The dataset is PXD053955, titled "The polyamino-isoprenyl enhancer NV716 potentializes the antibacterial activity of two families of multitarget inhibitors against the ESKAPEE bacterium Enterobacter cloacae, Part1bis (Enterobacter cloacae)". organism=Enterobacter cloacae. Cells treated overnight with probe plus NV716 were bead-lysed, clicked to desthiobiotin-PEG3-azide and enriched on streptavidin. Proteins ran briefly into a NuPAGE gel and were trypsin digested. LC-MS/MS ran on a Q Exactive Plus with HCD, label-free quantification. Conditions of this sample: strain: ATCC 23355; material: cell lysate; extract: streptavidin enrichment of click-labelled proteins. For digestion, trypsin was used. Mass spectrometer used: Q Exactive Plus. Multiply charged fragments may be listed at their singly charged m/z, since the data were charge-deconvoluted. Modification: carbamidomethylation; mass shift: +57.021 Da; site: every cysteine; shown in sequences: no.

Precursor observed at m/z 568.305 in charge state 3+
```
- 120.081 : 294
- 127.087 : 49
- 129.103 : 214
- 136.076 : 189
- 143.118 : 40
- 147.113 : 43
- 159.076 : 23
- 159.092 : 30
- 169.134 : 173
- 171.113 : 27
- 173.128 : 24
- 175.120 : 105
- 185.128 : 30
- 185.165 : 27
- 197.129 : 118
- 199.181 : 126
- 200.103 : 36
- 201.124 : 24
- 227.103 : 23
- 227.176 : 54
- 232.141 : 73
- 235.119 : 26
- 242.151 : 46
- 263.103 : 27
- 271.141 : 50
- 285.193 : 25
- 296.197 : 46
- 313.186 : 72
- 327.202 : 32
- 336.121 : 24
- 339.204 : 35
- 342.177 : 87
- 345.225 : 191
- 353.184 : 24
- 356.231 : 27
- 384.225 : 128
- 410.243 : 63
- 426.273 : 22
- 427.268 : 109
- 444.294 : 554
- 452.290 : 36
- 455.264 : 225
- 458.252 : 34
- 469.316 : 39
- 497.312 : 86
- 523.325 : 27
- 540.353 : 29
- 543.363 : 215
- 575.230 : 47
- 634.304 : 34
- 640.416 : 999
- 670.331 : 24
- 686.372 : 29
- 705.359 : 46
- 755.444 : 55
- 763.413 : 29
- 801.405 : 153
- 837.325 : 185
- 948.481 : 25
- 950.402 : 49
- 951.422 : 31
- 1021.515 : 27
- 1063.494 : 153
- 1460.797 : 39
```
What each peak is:
y(6) 640.42
y(4) 444.29
imm. F 120.08
y(5) 543.36
y(3) 345.23
b(3)-18^2 169.13
b(9) 1063.49
b(7) 801.41
a(2) 199.18
int(PV) 197.13
y(4)-17 427.27
y(1) 175.12
y(2) 232.14
y(7) 755.44
b(2) 227.18
int(PVV) 296.20
int(IG-28) 143.12
b(6) 686.37
int(DF) 263.10
int(IG) 171.11
Best match: ILKSEDDFDPVVIGR
Confidence in the match: 99%
Modified residues: none | Calculated monoisotopic mass: 1701.8938 Da | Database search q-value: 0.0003 | Protein match: Protein ElaA (HWQ14_12165, A0A7H8UEP2) | Residues: 65-79 | Measured neutral mass: 1701.893 Da | Order not fixed by the main ion series: K3-D6